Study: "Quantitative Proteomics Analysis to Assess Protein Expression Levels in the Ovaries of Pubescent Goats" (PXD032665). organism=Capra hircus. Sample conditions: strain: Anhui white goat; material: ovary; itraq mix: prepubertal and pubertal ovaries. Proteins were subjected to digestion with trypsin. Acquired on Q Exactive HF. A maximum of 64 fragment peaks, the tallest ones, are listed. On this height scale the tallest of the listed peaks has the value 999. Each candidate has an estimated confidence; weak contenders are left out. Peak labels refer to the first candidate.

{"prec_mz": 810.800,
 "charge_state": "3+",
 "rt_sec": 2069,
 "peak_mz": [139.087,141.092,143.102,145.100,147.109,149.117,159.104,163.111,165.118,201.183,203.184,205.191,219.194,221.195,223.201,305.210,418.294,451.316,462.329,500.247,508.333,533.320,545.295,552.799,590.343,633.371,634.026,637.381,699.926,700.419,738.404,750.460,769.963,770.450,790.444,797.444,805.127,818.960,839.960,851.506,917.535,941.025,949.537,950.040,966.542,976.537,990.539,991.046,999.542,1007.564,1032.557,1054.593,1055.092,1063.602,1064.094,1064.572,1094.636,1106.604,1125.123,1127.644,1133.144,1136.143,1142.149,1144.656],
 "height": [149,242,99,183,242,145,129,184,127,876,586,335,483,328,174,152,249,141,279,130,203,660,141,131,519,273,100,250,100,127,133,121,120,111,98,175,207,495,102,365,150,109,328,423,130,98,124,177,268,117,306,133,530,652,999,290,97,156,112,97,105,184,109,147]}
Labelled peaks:
451.316	y1
637.381	y2
750.460	y3
851.506	y4
966.542	y5
699.926	y6^2+
949.537	y10^2+
418.294	b1
533.320	b2
917.535	b5
1032.557	b6
790.444	b8^2+
990.539	b11^2+
941.025	y10-NH3^2+
805.127	parent-NH3^3+
500.247	internal-DLRD
305.210	intact tag
950.040	y10^2+ iso1
991.046	b11^2+ iso1
Peptide call: [iTRAQ8plex]-LDLRDDK[iTRAQ8plex]DTIE[Carbamidomethyl]K[iTRAQ8plex] 90%
Elemental formula: C84[13C]21H180N27[15N]3O34 | Calculated mass: 2429.3894 Da | Matched intensity: 27% | Bonds covered: 9 of 11 | Neutral mass: 2429.378 Da | Order not shown by the fragments: L3-D5